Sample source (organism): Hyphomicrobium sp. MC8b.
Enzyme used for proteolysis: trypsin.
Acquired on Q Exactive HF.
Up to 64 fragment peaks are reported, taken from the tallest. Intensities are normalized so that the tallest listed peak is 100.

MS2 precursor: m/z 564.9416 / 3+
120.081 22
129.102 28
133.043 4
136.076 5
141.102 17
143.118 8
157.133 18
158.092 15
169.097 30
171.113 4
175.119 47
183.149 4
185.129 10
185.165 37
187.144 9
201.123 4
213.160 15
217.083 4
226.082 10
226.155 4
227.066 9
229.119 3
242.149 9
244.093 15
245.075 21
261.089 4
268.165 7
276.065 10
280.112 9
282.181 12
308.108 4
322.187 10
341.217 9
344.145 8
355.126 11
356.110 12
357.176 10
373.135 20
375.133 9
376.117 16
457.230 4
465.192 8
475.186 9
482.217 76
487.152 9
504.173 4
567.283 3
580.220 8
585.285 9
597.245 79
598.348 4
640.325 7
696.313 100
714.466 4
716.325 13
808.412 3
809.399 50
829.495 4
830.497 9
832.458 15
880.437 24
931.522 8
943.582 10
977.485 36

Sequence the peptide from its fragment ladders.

Precursor (3+) at m/z 564.9416: neutral mass 1691.803 Da.

The y series goes from the C-terminus, and its starting value is water plus a proton (19.018):
y1 175.119: +156.101 = R
y2 322.187: +147.068 = F
y3 482.217: +160.030 = C(+57.02)
y4 597.245: +115.028 = D
y5 696.313: +99.068 = V
y6 809.399: +113.086 = L/I
y7 880.437: +71.038 = A
y8 977.485: +97.048 = P
From the final y ion to the full peptide (MH+): 715.33 = a stretch that the mass alone does not identify

With a proton (1.007) as the starting point, the b ladder from the N-terminus reads:
b2 213.160: +212.153 = a gap, perhaps L/I + V
b3 341.217: +128.057 = Q
b5 585.285: +244.068 = a gap, perhaps D + E
b6 716.325: +131.040 = M

So far the sequence reads [212.153 Da]Q[244.068 Da]MPALVDC[+57.0215]FR, with masses in place of the unread parts. L = Leu or Ile.

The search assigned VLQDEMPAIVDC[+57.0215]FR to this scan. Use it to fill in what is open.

- VL: calculated 212.152, observed 212.153
- DE: calculated 244.070, observed 244.068
Whole peptide: calculated 1691.801 Da, measured 1691.803.

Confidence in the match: 99%
Peak identities:
696.31 → y5
597.25 → y4
482.22 → y3
809.40 → y6
175.12 → y1
185.17 → a2
977.49 → y8
169.10 → int. PA
880.44 → y7
120.08 → imm. F
245.08 → int. DE
373.14 → int. QDE
157.13 → int. AI-CO
141.10 → int. PA-CO
376.12 → int. DEM
244.09 → int. QD
213.16 → b2
158.09 → y1-NH3
716.33 → b6
282.18 → int. PAI
355.13 → int. QDE-H2O
357.18 → int. LQD
322.19 → y2
276.07 → int. DC[+57.0215]
185.13 → int. AI
585.29 → b5
280.11 → int. C[+57.0215]F-CO
227.07 → int. DE-H2O
242.15 → int. LQ
341.22 → b3
375.13 → int. VDC[+57.0215]
580.22 → y4-NH3
465.19 → y3-NH3
504.17 → int. QDEM
308.11 → int. C[+57.0215]F
261.09 → int. EM
217.08 → int. DE-CO
133.04 → imm. C(cam)
567.28 → b5-H2O